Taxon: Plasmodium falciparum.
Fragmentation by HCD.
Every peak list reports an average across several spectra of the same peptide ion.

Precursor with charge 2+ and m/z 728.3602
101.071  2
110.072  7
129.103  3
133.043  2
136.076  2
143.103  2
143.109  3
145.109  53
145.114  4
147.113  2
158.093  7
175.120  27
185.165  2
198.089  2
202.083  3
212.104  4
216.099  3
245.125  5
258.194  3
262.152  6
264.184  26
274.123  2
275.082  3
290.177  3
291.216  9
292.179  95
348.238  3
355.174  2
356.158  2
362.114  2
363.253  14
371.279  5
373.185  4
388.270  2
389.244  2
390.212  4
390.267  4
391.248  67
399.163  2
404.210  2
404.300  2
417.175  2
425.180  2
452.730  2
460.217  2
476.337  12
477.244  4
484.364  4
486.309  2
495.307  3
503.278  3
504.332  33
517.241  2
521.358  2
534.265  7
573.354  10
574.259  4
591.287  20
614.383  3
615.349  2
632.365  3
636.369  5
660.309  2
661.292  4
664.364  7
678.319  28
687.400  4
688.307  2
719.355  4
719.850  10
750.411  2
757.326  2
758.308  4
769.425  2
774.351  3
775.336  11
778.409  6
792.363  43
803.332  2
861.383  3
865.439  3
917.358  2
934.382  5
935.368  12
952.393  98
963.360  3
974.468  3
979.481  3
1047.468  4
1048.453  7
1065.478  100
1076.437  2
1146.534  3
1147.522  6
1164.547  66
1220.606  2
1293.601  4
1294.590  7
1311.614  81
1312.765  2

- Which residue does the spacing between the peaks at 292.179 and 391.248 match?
  Observed 99.069, residue mass 99.068, matched to valine (V).

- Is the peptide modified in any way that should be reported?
  Yes, this peptide carries an iTRAQ 4-plex tag on the N-terminus and carbamidomethylation on C4.

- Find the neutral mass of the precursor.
  The m/z less the proton mass (1.00728), all multiplied by 2, is 1454.706 Da.

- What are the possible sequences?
  (+144.10)-FVLC(+57.02)NSGGSQSR
Match probability: 0.99

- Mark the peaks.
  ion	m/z
imm Q	101.07
imm C(cam)	133.04
intact tag	145.11
y1-NH3	158.09
y1	175.12
internal SQ-H2O	198.09
internal NS	202.08
internal SQ	216.10
y2-NH3	245.13
y2	262.15
a1	264.18
internal LC(+57.02)	274.12
internal C(+57.02)N	275.08
b1	292.18
internal C(+57.02)NS	362.11
a2	363.25
y3-NH3	373.19
y3	390.21
b2	391.25
y4-NH3	460.22
a3	476.34
y4	477.24
b3	504.33
y5-NH3	517.24
y5	534.27
y6-NH3	574.26
y6	591.29
a4	636.37
y7-H2O	660.31
y7-NH3	661.29
b4	664.36
y7	678.32
precursor-H2O²⁺	719.36
precursor-NH3²⁺	719.85
a5	750.41
y8-H2O	774.35
y8-NH3	775.34
b5	778.41
y8	792.36
b6	865.44
y9-H2O	934.38
y9-NH3	935.37
y9	952.39
b8	979.48
y10-H2O	1047.47
y10-NH3	1048.45
y10	1065.48
y11-H2O	1146.53
y11-NH3	1147.52
y11	1164.55

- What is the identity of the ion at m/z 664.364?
  The m/z 664.364 peak is b4, meaning the first 4 residues (FVLC), charge 1+.